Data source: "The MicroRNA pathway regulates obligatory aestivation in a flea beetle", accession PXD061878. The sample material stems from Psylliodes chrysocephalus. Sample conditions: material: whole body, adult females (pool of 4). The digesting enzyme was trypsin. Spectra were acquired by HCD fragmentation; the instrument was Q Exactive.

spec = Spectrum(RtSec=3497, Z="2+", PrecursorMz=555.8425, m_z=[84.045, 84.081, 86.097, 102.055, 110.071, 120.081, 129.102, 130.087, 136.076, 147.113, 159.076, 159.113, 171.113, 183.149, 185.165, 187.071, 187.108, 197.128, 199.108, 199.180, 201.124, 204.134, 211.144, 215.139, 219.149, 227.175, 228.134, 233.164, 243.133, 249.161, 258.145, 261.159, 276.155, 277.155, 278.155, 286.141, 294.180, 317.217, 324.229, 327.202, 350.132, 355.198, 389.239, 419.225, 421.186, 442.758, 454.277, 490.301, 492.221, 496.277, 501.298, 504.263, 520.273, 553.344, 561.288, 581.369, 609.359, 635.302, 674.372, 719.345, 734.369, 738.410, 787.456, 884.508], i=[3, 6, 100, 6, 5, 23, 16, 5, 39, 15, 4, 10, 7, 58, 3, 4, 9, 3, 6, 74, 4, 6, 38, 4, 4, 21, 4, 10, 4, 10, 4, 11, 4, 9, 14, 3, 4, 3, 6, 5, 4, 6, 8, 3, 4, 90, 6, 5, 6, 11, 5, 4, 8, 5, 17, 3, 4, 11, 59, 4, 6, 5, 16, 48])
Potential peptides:
* IIPIIGDIEK: high, 99%
Mods: none; Elemental formula: C52H91N11O15; Calculated monoisotopic mass: 1109.6696 Da; Mass error: +0.8 ppm; Cleavages seen: 8 of 9; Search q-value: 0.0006; Measured neutral mass: 1109.670 Da
Peak labels: 86.097 = immonium L/I; 442.758 = y8^2; 199.180 = a2; 674.372 = y6; 183.149 = internal IP-CO; 884.508 = y8; 211.144 = internal IP; 227.175 = b2; 561.288 = y5; 787.456 = y7; 129.102 = y1-H2O; 147.113 = y1; 496.277 = internal PIIGD; 389.239 = y3; 171.113 = internal IG; 324.229 = b3; 84.081 = immonium K-NH3; 102.055 = immonium E; 130.087 = y1-NH3; 258.145 = y2-H2O; 276.155 = y2; 243.133 = internal IE; 504.263 = y4; 609.359 = internal PIIGDI; 215.139 = internal IE-CO; 84.045 = immonium E-H2O; 286.141 = internal IGD